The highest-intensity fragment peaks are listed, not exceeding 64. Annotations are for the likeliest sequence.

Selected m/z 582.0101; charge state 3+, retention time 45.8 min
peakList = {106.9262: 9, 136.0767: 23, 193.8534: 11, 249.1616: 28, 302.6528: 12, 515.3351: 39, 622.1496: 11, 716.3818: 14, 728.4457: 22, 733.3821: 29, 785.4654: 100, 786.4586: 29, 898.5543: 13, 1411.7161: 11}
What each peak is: {"515.3351": "y4", "728.4457": "y7 +GGV", "785.4654": "y8 +G", "898.5543": "y9 +L", "733.3821": "b7", "249.1616": "a2", "136.0767": "immonium Y"}
Assignment: YIASLANLLGGGVIVQR
Match probability: 90%
PTMs: none; Elemental formula: C79H134N22O22; Calculated mass: 1743.0043 Da; Precursor mass error: +2.4 ppm; Matched intensity: 72%; Observed mass: 1743.008 Da; Order not fixed by the main ion series: Y1-N7, G11-V13, I14-R17

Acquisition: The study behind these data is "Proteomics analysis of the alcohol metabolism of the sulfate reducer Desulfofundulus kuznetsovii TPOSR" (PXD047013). Species: Desulfofundulus sp. TPOSR. Recorded for this sample: strain: TPOSR (DSM 110707); genome: GCF_011393055.1; material: cells; treatment: lactate (20 mM) as electron donor; time: mid-exponential phase. Proteolysis: trypsin. Instrument: Orbitrap Exploris 480 (fragmentation by HCD).